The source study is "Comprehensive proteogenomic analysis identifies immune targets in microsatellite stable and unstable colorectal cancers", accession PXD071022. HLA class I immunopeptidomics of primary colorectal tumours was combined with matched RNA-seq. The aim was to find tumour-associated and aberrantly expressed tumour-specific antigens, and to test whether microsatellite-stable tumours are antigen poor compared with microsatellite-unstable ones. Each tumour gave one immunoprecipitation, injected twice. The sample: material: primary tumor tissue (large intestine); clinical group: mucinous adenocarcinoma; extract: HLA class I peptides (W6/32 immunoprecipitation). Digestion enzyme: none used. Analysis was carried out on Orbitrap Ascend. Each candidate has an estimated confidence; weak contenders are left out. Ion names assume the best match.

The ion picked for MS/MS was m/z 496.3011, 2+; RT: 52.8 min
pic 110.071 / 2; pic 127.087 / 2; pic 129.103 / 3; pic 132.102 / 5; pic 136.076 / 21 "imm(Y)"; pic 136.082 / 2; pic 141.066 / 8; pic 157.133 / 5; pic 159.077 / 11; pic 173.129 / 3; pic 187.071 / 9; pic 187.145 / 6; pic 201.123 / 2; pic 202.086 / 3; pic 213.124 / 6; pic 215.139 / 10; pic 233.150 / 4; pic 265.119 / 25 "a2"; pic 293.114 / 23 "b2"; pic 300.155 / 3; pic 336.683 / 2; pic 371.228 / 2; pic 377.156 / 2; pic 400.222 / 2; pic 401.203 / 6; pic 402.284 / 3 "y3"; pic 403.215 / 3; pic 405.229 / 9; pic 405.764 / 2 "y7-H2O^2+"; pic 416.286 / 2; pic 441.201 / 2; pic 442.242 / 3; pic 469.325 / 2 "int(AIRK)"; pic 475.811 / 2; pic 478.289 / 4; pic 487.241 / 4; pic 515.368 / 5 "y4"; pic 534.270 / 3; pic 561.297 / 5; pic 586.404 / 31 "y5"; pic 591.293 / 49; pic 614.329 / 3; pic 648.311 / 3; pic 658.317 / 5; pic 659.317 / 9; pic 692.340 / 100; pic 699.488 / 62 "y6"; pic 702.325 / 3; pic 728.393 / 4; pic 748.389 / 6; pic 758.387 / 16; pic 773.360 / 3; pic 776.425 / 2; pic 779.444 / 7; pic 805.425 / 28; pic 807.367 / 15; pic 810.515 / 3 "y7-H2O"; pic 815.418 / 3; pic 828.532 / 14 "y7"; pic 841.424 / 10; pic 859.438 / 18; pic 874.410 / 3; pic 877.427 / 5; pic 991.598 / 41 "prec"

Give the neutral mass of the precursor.
Taking the proton mass 1.00728 off the m/z and then multiplying by 2 gives 990.588 Da.

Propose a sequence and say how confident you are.
YEIAIRKV
Match confidence: 0.99
Could also be: none in contention

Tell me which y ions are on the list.
y3, y4, y5, y6 and y7.